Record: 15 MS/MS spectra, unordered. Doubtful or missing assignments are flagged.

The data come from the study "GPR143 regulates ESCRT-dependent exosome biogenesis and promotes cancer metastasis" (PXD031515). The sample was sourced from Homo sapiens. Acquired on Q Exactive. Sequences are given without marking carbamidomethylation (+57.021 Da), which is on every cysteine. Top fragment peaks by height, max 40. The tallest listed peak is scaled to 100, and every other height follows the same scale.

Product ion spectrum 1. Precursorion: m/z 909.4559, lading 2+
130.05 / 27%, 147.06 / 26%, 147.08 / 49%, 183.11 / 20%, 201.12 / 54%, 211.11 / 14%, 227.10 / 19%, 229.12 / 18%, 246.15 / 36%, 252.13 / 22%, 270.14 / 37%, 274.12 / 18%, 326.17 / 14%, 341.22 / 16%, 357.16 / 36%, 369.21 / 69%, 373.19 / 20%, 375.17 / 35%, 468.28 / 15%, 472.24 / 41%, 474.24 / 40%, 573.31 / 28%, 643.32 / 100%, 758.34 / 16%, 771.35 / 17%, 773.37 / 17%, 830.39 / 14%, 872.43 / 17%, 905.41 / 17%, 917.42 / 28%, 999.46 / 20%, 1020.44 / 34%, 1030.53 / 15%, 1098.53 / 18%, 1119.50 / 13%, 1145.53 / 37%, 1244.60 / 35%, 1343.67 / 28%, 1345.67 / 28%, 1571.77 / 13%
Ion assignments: -
Match: not identified

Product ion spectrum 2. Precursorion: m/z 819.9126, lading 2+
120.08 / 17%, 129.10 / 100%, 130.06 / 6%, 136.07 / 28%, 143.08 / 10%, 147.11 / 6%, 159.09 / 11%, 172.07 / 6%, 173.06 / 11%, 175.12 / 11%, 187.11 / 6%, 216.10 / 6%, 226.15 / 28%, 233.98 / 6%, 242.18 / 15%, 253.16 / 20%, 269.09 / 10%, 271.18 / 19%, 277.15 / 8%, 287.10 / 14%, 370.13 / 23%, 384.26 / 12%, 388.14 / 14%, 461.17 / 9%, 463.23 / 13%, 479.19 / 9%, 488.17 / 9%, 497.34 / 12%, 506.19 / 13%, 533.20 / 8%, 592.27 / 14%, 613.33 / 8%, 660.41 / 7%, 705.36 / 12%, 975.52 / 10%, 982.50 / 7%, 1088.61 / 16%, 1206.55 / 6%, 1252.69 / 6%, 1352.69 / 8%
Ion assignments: -
Match: none found

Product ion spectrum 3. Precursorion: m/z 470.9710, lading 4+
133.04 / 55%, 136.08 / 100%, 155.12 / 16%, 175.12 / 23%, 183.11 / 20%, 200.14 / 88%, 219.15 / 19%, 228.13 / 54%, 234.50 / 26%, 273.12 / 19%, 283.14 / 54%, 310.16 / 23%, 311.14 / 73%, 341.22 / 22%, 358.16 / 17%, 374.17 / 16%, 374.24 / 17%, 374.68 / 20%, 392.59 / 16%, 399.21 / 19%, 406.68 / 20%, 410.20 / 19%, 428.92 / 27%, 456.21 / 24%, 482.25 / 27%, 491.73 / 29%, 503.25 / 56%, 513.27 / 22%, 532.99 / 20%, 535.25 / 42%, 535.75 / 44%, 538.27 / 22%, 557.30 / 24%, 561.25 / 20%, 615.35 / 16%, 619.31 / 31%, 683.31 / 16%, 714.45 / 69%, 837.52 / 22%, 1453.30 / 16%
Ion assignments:
* 175.12 = y1 +R
* 399.21 = y3 +HS
* 683.31 = y5 +HM(ox)
* 406.68 = y6++ +E
* 456.21 = y7++ +V
* 491.73 = y8++ +A
* 535.25 = y9++ +S
* 311.14 = b2 +YF
* 410.20 = b3 +V
* 538.27 = b4 +Q
* 482.25 = y4-CH4SO
* 619.31 = y5-CH4SO
* 374.68 = y6-CH4SO++
* 503.25 = y9-CH4SO++
* 283.14 = a2
* 341.22 = internal VQL
* 133.04 = imm C(cam)
* 136.08 = imm Y
* 535.75 = y9++ M+1
Match: YFVQLCSAVEHM(ox)HSR via the M+1 peak
Conf.: 99%
Share of listed intensity explained: 55%
Protein: Serine/threonine-protein kinase Nek6 (NEK6, Q9HC98)
Order not fixed by the main ion series: Y1-F2, L5-C6, H11-M12, H13-S14

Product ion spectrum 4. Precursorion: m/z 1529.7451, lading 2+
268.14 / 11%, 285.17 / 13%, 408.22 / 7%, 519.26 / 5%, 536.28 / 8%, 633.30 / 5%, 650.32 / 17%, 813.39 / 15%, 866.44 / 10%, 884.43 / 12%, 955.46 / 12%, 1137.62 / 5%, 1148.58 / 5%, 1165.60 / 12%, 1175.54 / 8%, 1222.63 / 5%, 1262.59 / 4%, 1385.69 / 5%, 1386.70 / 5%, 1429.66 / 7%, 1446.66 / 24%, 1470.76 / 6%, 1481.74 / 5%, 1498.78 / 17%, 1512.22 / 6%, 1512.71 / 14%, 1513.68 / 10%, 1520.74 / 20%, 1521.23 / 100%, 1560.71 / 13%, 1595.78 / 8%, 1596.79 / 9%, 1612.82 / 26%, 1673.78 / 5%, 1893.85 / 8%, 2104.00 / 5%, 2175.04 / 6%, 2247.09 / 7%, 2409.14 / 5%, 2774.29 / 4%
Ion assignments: -
Match: no peptide assigned

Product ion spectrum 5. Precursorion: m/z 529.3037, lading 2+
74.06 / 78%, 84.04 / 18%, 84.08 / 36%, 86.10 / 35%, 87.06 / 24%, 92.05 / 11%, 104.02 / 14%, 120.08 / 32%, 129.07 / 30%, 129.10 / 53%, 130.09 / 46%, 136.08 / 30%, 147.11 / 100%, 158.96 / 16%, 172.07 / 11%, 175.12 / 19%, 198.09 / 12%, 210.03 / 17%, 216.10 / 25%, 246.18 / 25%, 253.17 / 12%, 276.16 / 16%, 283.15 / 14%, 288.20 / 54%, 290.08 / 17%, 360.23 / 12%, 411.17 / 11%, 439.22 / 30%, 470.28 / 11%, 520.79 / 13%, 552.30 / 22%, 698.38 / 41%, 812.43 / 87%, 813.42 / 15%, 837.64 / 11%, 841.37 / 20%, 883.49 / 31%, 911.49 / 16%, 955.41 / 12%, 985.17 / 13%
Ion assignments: -
Match: no reliable match

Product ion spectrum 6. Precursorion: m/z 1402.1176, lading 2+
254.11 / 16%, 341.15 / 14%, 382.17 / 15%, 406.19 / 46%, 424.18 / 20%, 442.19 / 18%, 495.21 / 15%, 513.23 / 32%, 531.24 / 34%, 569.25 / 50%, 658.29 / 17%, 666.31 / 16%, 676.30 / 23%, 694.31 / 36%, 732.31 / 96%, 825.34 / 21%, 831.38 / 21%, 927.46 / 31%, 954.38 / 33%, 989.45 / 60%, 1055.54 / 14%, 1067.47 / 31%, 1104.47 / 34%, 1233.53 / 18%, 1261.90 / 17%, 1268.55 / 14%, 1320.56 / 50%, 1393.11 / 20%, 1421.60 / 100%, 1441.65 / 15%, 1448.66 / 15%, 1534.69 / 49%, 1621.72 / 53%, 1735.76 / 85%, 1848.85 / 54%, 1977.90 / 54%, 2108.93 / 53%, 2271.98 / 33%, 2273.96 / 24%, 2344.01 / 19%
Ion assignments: -
Match: not identified

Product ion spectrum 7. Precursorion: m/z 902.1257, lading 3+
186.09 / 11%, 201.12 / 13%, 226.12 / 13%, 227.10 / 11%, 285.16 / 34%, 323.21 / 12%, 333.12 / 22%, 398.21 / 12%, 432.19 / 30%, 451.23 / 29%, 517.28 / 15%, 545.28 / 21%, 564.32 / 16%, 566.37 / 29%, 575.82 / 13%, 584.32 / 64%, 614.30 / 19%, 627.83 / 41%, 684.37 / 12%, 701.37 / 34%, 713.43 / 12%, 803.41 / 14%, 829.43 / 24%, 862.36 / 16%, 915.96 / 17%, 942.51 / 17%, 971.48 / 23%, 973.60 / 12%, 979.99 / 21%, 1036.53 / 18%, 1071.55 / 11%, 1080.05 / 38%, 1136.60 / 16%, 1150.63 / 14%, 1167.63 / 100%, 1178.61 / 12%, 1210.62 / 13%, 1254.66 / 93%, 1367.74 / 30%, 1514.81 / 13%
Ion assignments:
* 451.23 = y3 +FER
* 226.12 = y3++
* 564.32 = y4 +I
* 701.37 = y5 +H
* 829.43 = y6 +Q
* 942.51 = y7 +L
* 1167.63 = y9 +PQ
* 584.32 = y9++
* 1254.66 = y10 +S
* 627.83 = y10++
* 1367.74 = y11 +I
* 684.37 = y11++
* 1514.81 = y12 +F
* 915.96 = y15++ +DNS
* 979.99 = y16++ +Q
* 1036.53 = y17++ +I
* 1080.05 = y18++ +S
* 285.16 = b3 +VGQ
* 432.19 = b4 +M(ox)
* 545.28 = b5 +L
* 614.30 = b6-H2O
* 517.28 = a5
* 186.09 = internal GQ
* 201.12 = internal LS
* 333.12 = internal GQM(ox)
* 398.21 = internal HIF
Match: VGQM(ox)LSIQDNSFISPQLQHIFER via the M+1 peak
Conf.: 99%
Share of listed intensity explained: 78%
Protein: Atypical kinase COQ8B, mitochondrial (COQ8B, Q96D53)
Order not fixed by the main ion series: V1-Q3, D9-S11, P15-Q16, F21-R23

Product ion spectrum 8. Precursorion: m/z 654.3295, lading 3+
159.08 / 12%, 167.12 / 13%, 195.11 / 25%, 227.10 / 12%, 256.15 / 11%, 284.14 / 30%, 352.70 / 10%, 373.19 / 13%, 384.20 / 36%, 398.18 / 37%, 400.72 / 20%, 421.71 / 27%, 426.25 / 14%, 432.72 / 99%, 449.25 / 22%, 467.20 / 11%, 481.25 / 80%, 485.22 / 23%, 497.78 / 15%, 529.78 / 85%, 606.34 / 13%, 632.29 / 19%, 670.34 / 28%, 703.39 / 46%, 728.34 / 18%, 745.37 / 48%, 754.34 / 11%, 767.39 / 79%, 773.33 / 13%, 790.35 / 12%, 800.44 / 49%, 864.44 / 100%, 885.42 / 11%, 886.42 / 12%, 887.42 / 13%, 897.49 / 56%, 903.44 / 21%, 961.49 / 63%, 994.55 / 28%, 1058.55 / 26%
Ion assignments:
* 426.25 = y4
* 670.34 = y6 +PM(ox)
* 767.39 = y7 +P
* 384.20 = y7++
* 864.44 = y8 +P
* 432.72 = y8++
* 961.49 = y9 +P
* 481.25 = y9++
* 1058.55 = y10 +P
* 529.78 = y10++
* 159.08 = b2 +SA
* 790.35 = b7
* 903.44 = b8 +L
* 606.34 = y6-CH4SO
* 703.39 = y7-CH4SO
* 800.44 = y8-CH4SO
* 400.72 = y8-CH4SO++
* 897.49 = y9-CH4SO
* 449.25 = y9-CH4SO++
* 994.55 = y10-CH4SO
* 497.78 = y10-CH4SO++
* 773.33 = b7-NH3
* 167.12 = internal PP-CO
* 195.11 = internal PP
* 256.15 = internal PW-CO
* 284.14 = internal PW
* 398.18 = internal PWN
* 485.22 = internal PWNS
* 632.29 = internal PWNSF
* 745.37 = internal PWNSFL
Match: SAPWNSFLPPPPPM(ox)PGPR
Conf.: 99%
Share of listed intensity explained: 89%
Protein: Survival motor neuron protein (SMN1, Q16637)
Order not fixed by the main ion series: S1-A2, P3-F7, P13-M14, P15-R18

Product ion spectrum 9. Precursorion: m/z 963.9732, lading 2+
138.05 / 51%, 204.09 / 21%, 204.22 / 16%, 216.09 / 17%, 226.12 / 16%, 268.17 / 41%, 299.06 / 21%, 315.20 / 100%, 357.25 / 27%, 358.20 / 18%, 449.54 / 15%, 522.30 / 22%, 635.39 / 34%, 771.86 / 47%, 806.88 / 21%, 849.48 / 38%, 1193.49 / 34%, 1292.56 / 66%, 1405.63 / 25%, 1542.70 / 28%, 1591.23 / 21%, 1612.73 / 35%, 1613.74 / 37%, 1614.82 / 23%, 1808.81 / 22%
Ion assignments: -
Match: no reliable match

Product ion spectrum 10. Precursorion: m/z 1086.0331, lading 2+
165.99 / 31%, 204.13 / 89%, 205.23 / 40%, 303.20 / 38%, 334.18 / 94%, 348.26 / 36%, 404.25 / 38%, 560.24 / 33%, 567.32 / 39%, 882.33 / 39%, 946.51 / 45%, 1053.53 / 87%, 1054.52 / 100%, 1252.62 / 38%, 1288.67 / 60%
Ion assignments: -
Match: no reliable match

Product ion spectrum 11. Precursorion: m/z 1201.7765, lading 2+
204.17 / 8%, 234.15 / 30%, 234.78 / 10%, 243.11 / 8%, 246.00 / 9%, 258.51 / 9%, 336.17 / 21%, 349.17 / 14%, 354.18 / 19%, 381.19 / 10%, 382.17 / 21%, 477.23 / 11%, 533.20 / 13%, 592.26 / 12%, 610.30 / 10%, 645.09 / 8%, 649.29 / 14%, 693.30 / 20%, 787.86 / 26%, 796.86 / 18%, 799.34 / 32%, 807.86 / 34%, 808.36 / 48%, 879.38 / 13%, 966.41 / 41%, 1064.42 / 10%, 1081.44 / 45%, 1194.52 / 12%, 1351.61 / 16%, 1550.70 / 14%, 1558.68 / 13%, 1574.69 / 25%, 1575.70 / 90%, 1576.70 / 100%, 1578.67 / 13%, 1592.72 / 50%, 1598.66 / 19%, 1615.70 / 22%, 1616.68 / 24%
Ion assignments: -
Match: unknown

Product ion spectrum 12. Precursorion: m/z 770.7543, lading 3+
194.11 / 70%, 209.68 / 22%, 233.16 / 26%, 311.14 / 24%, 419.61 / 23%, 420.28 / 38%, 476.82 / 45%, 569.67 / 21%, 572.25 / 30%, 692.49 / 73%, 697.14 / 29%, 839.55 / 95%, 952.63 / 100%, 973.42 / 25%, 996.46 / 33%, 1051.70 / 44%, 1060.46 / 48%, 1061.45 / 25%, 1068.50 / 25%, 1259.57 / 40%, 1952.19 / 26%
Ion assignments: -
Match: not identified

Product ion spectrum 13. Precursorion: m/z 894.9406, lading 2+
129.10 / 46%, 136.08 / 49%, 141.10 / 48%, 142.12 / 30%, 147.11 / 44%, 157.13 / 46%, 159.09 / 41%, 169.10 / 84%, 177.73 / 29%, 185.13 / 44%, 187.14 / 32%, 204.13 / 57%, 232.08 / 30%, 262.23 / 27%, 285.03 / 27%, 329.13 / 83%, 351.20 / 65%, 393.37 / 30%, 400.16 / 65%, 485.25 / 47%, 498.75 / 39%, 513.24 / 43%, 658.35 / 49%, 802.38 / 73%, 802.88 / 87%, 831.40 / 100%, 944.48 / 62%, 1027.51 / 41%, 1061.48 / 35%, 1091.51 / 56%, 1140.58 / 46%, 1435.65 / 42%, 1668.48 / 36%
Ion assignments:
* 147.11 = y1 +K
* 204.13 = y2 +G
* 351.20 = y3 +F
* 831.40 = y7
* 944.48 = y8 +I
* 1091.51 = y9 +M(ox)
* 1435.65 = y12 +CAI
* 802.38 = y14++ +PA
* 185.13 = b2 +IA
* 513.24 = b5 +PAC
* 129.10 = y1-H2O
* 1027.51 = y9-CH4SO
* 1140.58 = y10-CH4SO
* 157.13 = a2
* 485.25 = a5
* 141.10 = internal AP-CO
* 169.10 = internal AP
* 232.08 = internal AC
* 329.13 = internal PAC
* 400.16 = internal APAC
* 136.08 = imm Y
* 802.88 = y14++ M+1
Match: IAPACAIM(ox)ISTYEFGK via the M+1 peak
Conf.: 99%
Share of listed intensity explained: 77%
Protein: Mitochondrial glutathione transporter SLC25A40 (SLC25A40, Q8TBP6)
Order not fixed by the main ion series: I1-A2, P3-A4, A6-I7, S10-E13

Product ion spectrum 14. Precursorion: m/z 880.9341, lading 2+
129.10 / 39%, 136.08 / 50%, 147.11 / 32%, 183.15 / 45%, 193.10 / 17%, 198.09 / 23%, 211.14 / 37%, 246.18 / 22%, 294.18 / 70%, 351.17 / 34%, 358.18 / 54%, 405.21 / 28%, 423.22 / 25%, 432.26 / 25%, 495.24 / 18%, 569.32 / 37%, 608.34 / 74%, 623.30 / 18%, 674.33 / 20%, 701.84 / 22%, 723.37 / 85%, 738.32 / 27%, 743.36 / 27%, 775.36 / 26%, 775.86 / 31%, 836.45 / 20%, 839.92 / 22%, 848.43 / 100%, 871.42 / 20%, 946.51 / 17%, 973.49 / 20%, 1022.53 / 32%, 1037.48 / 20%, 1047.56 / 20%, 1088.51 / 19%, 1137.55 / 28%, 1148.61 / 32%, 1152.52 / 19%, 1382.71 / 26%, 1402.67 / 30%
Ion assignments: -
Match: no confident match

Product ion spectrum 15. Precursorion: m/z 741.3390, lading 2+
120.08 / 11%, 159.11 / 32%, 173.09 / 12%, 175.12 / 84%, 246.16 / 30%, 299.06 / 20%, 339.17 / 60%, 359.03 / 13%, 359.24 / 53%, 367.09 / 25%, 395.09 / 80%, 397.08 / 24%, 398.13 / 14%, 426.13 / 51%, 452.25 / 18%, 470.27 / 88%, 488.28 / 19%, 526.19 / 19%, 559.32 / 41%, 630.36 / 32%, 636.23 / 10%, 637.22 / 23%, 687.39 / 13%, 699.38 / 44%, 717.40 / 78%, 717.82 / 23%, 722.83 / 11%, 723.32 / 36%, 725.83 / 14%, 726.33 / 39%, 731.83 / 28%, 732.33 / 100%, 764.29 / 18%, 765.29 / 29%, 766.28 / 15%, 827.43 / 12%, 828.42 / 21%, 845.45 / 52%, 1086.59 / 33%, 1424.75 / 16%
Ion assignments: -
Match: unidentified